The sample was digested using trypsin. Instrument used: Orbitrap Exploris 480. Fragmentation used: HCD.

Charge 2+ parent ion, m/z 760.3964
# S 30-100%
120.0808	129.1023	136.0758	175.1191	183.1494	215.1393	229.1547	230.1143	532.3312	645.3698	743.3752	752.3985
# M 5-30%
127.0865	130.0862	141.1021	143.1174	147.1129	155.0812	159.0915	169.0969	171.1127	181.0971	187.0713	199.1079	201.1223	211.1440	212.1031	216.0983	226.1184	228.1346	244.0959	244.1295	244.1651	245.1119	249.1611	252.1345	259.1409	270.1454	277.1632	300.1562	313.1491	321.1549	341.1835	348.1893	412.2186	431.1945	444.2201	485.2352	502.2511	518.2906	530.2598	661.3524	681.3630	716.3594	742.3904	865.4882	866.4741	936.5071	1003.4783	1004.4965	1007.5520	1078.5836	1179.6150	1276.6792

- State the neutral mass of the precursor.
  The calculation (m/z − 1.00728) × 2 returns 1518.778 Da.

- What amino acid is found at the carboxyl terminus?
  Lysine, K.

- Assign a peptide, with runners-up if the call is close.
  NEPTAAAIAYGLGSGK
Confidence: 0.99

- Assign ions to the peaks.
  129.1023 y1-H2O; 130.0862 y1-NH3; 136.0758 imm Y; 147.1129 y1; 216.0983 a2; 226.1184 TAA-H2O internal; 228.1346 GLG internal; 244.0959 b2; 244.1295 TAA internal; 252.1345 PTA-H2O internal; 270.1454 PTA internal; 313.1491 a3; 341.1835 PTAA internal; 348.1893 y4; 412.2186 PTAAA internal; 518.2906 y6; 681.3630 y7; 752.3985 y8; 865.4882 y9; 936.5071 y10; 1007.5520 y11; 1078.5836 y12; 1179.6150 y13; 1276.6792 y14

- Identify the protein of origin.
  Heat shock protein ssb1 (SSB1, A0ABP0D3D5, Sporothrix eucalyptigena), residues 177 to 192 (not unique: other genes encoding it, 1).